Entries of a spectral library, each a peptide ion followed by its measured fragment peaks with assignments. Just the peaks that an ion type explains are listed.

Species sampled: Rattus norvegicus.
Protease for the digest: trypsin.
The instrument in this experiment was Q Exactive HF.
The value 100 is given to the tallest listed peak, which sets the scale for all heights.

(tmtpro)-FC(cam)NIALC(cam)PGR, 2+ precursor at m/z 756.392
120.081	5	F immonium
175.119	11	y1+
305.215	10	tag ion
312.167	10	y3-NH3+
329.193	9	y3+
424.288	4	a1+
452.283	6	b1+
472.198	3	y4-NH3+
489.224	5	y4+
602.308	4	y5+
612.315	3	b2+
673.345	8	y6+
786.431	4	y7+
811.447	6	a4+
839.441	9	b4+
883.447	3	y8-NH3+
900.473	5	y8+
910.478	13	b5+
1023.562	8	b6+
1060.503	12	y9+
1183.594	3	b7+
1511.779	100	precursor+
Chance of being right: 99%